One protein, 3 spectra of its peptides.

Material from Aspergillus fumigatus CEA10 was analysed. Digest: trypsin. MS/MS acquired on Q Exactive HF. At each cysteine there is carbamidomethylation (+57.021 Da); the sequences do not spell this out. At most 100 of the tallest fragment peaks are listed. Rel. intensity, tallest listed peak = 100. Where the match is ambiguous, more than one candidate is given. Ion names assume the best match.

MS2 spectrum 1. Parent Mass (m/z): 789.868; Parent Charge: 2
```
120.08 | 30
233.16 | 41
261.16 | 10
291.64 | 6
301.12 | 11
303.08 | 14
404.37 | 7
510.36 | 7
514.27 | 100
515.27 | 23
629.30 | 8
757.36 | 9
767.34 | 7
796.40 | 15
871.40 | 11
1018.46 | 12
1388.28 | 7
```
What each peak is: y4 514.27; y5 629.30; y6 757.36; y7 871.40; y8 1018.46; b2 261.16; a2 233.16; int(GDQ) 301.12; imm(F) 120.08
Proposed peptides: {"FIGDQFNQDPQNR": "high, 99%"}

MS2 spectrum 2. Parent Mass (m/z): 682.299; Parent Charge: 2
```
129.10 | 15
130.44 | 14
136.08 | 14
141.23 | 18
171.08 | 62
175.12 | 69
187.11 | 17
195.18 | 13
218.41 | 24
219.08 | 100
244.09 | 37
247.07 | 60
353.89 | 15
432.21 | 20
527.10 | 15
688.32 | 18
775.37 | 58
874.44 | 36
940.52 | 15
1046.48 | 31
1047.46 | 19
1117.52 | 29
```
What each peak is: y1 175.12; y4 432.21; y7 775.37; y8 874.44; y10 1046.48; y11 1117.52; b2 247.07; a2 219.08; int(VS) 187.11; int(AGD) 244.09
Proposed peptides: {"DMAGDVSQQAADR": "high, 99%"}

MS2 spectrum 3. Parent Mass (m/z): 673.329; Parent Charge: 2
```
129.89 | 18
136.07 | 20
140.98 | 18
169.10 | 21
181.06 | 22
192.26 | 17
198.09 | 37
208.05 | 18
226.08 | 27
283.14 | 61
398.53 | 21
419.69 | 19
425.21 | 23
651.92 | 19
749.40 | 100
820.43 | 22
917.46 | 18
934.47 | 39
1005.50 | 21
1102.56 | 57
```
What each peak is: y3 425.21; y6 749.40; y7 820.43; y8 934.47; y9 1005.50; y10 1102.56; y8-NH3 917.46; b2-H2O 226.08; int(PA) 169.10; int(PAN) 283.14; imm(Y) 136.07
Proposed peptides: {"QDPANAPNIYSR": "high, 99%"}

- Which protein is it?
  Uncharacterized protein (KXV57_006215, A0A229W892).

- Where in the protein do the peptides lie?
  DMAGDVSQQAADR (159-171), FIGDQFNQDPQNR (441-453), QDPANAPNIYSR (688-699).

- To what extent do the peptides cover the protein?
  The protein has 880 residues and they cover 38 of them (4%).